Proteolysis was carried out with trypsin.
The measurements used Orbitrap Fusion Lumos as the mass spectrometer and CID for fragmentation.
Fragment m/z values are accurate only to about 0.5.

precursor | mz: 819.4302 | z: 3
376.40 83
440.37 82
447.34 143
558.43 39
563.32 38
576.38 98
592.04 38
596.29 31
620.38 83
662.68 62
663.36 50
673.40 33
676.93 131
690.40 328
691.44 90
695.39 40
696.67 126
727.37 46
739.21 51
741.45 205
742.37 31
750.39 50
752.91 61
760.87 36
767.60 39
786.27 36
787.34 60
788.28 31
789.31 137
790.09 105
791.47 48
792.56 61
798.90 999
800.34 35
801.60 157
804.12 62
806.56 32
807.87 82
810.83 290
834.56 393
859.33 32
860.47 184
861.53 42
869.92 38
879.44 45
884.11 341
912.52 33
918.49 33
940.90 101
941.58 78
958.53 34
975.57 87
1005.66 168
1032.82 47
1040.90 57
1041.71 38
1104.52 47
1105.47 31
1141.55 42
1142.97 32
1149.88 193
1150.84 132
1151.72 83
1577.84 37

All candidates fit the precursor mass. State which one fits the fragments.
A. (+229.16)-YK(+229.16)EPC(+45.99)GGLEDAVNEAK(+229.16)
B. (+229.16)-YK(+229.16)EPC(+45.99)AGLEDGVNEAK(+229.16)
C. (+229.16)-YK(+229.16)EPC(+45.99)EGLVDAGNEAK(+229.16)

Answer A: (+229.16)-YK(+229.16)EPC(+45.99)GGLEDAVNEAK(+229.16). Matched ions (b and y): 24 for A, 16 for B and 15 for C.

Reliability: confident, 99%
Fragment annotation: 376.40 is y1 | 440.37 is b3^2 | 447.34 is y2 | 558.43 is y3-H2O | 563.32 is b5^2 | 576.38 is y3 | 592.04 is b6^2 | 620.38 is b7^2 | 673.40 is y4-NH3 | 676.93 is b8^2 | 690.40 is y4 | 691.44 is y4 13C | 750.39 is b2 | 789.31 is y13^2 | 798.90 is b10^2 | 834.56 is b11^2 | 860.47 is y6 | 879.44 is b3 | 884.11 is b12^2 | 940.90 is b13^2 | 975.57 is y7 | 1005.66 is b14^2 | 1104.52 is y8 | 1105.47 is y8 13C | 1577.84 is y13